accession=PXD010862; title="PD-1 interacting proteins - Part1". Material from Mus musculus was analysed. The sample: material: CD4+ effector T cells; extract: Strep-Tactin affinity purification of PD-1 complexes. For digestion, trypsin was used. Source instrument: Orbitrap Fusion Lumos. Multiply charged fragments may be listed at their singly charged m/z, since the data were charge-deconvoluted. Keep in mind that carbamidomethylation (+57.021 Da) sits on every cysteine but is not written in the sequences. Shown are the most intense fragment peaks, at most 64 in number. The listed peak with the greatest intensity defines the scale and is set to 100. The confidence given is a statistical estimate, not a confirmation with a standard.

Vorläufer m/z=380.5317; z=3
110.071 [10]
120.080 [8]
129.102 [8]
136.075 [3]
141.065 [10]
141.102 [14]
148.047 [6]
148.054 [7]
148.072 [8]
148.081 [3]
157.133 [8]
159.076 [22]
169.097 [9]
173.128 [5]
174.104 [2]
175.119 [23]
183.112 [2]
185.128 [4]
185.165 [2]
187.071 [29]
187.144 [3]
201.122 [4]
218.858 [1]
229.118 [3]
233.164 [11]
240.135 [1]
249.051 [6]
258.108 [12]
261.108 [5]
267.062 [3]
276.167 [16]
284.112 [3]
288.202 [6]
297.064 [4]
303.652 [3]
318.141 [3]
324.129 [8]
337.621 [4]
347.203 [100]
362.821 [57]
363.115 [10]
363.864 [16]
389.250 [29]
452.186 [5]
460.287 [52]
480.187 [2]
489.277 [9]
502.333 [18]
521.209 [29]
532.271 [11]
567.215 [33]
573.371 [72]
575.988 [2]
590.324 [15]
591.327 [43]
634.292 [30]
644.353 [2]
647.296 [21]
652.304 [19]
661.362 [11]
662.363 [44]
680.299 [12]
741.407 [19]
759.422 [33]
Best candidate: DAHQS[Formyl]LLATR, probability 90%
Error: +0.2 ppm | Share of listed intensity explained: 42% | Backbone bonds with an ion: 8 of 9 | Observed mass: 1138.573 Da | Residues whose order the peaks leave open: D1-A2
Marked peaks: 110.071 immonium H, 159.076 a2, 174.104 y3^2+, 175.119 y1, 187.071 b2, 276.167 y2, 284.112 b5^2+, 324.129 b3, 347.203 y3, 452.186 b4, 460.287 y4, 567.215 b5, 573.371 y5, 652.304 a6, 680.299 b6